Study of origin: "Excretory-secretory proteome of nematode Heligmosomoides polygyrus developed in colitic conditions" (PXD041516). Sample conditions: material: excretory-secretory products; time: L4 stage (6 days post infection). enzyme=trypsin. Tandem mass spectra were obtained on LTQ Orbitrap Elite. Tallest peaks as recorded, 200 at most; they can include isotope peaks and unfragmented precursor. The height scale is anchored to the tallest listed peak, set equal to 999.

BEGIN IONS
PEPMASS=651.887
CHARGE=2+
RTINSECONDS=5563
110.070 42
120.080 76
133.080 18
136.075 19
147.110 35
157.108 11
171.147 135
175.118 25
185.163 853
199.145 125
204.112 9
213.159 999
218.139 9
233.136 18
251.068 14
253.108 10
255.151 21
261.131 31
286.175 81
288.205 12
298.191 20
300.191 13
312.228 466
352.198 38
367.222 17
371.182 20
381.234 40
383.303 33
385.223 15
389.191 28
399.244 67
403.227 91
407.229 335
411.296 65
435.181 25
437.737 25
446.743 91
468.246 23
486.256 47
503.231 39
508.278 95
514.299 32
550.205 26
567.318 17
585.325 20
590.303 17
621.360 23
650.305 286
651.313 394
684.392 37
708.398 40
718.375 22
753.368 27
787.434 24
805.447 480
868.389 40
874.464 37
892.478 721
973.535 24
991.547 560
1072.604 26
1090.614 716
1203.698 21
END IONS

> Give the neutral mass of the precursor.
Take the m/z, subtract 1.00728, multiply what remains by 2, and you get 1301.759 Da.

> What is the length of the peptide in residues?
12 residues in total.

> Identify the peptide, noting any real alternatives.
- VIVVSPSLTPYK (confidence 0.99)

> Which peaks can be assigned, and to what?
407.229 (y3); 508.278 (y4); 621.360 (y5); 708.398 (y6); 805.447 (y7); 403.227 (y7++); 892.478 (y8); 446.743 (y8++); 991.547 (y9); 1090.614 (y10); 1203.698 (y11); 213.159 (b2); 312.228 (b3); 411.296 (b4); 787.434 (y7-H2O); 874.464 (y8-H2O); 437.737 (y8-H2O++); 973.535 (y9-H2O); 1072.604 (y10-H2O); 185.163 (a2); 383.303 (a4); 199.145 (internal VV); 286.175 (internal VVS); 136.075 (imm Y)